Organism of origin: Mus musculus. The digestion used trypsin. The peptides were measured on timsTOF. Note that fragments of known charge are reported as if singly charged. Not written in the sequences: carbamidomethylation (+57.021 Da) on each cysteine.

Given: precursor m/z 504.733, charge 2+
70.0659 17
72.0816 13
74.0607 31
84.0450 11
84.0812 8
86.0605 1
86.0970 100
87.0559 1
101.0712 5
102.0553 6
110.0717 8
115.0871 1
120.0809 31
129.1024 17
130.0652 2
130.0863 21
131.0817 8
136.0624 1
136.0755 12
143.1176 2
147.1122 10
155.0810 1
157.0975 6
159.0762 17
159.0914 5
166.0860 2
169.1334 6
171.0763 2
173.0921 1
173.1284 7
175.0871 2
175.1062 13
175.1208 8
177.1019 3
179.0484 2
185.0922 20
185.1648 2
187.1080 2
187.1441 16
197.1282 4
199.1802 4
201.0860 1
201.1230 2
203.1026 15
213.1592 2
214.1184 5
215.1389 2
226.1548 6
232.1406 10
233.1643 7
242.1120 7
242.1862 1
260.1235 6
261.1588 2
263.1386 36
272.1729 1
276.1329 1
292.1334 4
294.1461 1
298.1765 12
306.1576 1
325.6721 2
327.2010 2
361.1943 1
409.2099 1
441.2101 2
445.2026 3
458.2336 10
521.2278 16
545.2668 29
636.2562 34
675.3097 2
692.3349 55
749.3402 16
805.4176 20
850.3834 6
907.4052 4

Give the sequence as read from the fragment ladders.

The neutral mass is 1007.451 Da for the 2+ precursor at m/z 504.733.

Reading from the C-terminal end, the y series starts at water plus a proton (19.018):
y1 175.1208: +156.1030 = R
y2 361.1943: +186.0735 = W
y3 521.2278: +160.0335 = C(+57.02)
y4 636.2562: +115.0284 = D
y5 749.3402: +113.0840 = L/I
y6 850.3834: +101.0432 = T
y7 907.4052: +57.0218 = G
Subtracting the last y ion from MH+: 101.05 = T

Starting from a proton (1.007), the b series reads from the N-terminus:
b2 159.0762: +158.0689 = a mass that would fit A + S, or G + T
b3 260.1235: +101.0473 = T

TGTLDCWR is the matched peptide, and its calculated mass is 1007.449 Da. Telling L from I takes more than these masses.

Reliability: 99%
Annotation:
- 74.0607: a1
- 86.0970: immonium L/I
- 131.0817: a2
- 159.0762: b2
- 159.0914: immonium W
- 175.1208: y1
- 242.1120: b3-H2O
- 260.1235: b3
- 361.1943: y2
- 445.2026: y7-H2O²⁺
- 521.2278: y3
- 636.2562: y4
- 749.3402: y5
- 850.3834: y6
- 907.4052: y7